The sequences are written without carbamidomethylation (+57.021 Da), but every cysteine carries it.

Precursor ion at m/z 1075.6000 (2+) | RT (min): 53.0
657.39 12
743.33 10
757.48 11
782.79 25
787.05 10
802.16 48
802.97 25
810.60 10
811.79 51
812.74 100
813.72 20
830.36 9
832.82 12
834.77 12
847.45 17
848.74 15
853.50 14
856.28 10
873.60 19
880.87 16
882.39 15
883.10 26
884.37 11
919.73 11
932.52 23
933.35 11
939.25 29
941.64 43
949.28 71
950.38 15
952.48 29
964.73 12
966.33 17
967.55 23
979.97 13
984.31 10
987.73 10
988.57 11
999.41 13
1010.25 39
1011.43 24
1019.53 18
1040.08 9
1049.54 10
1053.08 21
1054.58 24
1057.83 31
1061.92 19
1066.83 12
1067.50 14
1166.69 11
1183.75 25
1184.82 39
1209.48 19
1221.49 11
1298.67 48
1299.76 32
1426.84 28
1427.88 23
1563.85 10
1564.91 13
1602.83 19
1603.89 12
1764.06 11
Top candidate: GTN[Deamidated]ISIHKDEIGKVRVNGVL
Conf.: high
Alternatives: nothing close
Calculated mass: 2149.1855 Da
Matched intensity: 29%
Bonds covered: 10 of 19
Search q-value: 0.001
From protein: IgGFc-binding protein (FCGBP, Q9Y6R7)
Protein's organism: Homo sapiens
Neutral mass: 2149.185 Da
Matched peaks:
657.39 → y6
939.25 → y17++
941.64 → y9
967.55 → b9
1010.25 → b19++
1054.58 → y10
1066.83 → precursor-H2O++
1166.69 → y11-NH3
1183.75 → y11
1209.48 → b11
1298.67 → y12
1299.76 → y12 isotope
1426.84 → y13
1427.88 → y13 isotope
1563.85 → y14
1764.06 → y16

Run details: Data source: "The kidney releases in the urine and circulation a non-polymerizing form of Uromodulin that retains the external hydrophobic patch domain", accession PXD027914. organism=Homo sapiens. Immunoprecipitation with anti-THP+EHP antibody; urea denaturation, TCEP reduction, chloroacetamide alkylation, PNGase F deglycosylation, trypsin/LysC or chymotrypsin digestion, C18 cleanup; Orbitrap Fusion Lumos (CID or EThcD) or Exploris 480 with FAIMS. Conditions of this sample: method: Orbitrap Fusion Lumos, chymotrypsin digest, CID. Protein digestion was performed with chymotrypsin. Fragmentation method: CID. Fragment tolerance: 0.5 m/z.